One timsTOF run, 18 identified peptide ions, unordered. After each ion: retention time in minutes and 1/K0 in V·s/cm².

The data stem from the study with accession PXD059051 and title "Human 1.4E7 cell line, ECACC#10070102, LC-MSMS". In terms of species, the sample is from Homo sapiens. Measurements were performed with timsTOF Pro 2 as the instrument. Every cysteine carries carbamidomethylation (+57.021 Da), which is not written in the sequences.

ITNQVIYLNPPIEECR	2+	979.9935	31.8	1.141
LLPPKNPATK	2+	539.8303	9.1	0.865
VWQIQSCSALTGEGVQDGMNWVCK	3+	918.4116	36.3	1.145
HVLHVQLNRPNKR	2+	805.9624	7.1	1.067
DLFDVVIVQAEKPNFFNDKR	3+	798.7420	40.2	1.001
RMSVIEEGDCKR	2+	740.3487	7.9	0.978
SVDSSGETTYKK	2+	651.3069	5.3	0.934
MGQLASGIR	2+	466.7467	14.1	0.792
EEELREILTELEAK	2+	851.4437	38.8	1.124
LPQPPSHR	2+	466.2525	8.0	0.795
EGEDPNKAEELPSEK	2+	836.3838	9.8	1.032
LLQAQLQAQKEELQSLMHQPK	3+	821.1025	31.2	1.066
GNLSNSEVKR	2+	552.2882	5.3	0.872
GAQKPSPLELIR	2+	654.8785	23.7	0.955
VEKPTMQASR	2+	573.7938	6.3	0.867
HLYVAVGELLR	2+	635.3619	31.2	0.954
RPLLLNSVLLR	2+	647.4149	31.9	0.967
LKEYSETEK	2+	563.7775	5.6	0.881